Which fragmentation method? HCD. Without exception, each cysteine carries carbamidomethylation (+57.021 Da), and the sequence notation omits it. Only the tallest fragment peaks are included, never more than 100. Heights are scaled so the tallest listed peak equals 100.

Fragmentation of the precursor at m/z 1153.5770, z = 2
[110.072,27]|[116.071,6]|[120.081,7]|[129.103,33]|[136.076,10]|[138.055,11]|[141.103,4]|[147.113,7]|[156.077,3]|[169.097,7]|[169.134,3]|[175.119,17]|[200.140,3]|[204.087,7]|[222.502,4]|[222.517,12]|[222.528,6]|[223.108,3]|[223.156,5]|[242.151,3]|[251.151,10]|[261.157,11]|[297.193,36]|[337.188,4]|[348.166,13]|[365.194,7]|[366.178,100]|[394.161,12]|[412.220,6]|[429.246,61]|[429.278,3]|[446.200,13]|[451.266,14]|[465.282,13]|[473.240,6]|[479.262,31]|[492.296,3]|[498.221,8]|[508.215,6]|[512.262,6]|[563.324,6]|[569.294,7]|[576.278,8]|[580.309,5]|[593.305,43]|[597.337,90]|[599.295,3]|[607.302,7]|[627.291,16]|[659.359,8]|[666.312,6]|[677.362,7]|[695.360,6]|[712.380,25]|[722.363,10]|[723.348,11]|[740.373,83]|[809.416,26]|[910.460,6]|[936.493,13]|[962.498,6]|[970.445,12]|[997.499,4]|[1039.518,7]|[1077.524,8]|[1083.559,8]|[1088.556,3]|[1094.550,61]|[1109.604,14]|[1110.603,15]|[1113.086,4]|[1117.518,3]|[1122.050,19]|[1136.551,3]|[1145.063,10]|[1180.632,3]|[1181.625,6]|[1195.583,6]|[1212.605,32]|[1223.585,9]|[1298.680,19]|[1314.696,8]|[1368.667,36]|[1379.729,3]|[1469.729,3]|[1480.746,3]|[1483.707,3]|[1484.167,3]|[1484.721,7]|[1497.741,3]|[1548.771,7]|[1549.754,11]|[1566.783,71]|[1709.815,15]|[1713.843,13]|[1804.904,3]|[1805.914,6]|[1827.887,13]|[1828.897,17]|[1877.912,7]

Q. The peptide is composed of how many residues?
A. 21 residues.

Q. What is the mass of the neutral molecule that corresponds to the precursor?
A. That works out to 2305.139 Da: (m/z − 1.00728) × 2.

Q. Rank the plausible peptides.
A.
- LDHINFPVFEPSTPDPAPAKN	99%

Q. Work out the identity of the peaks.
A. 366.178: b3, 597.337: y6, 740.373: b6, 1566.783: y15, 429.246: y4, 1094.550: y11, 593.305: b5, 297.193: PAK internal, 1212.605: b10, 479.262: b4, 110.072: Imm-H, 809.416: y8, 712.380: a6, 1828.897: y17 13C, 1709.815: b15, 451.266: a4, 1827.887: y17, 1713.843: y16, 936.493: b8, 465.282: PAPAK internal, 348.166: b3-H2O, 261.157: y2, 1549.754: y15-NH3, 723.348: b6-NH3, 722.363: b6-H2O, 251.151: HI internal, 1145.063: p-NH3^2+, 1223.585: y12, 1083.559: b9, 498.221: PSTPD internal, 1077.524: y11-NH3, 576.278: b5-NH3, 1039.518: y19^2+, 120.081: Imm-F, 169.097: PA internal, 1877.912: b17, 365.194: HIN internal, 1548.771: y15-H2O, 512.262: HINF internal, 910.460: y9, 412.220: y4-NH3, 1195.583: b10-NH3, 473.240: PVFE internal, 580.309: y6-NH3, 223.156: HI-CO internal, 141.103: PA-CO internal, 997.499: y10, 337.188: PAPA internal, 200.140: AK internal, 1469.729: y14, 1497.741: b13

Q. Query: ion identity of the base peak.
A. m/z 366.178 is due to b3, that is, the first 3 residues (LDH), charge 1+.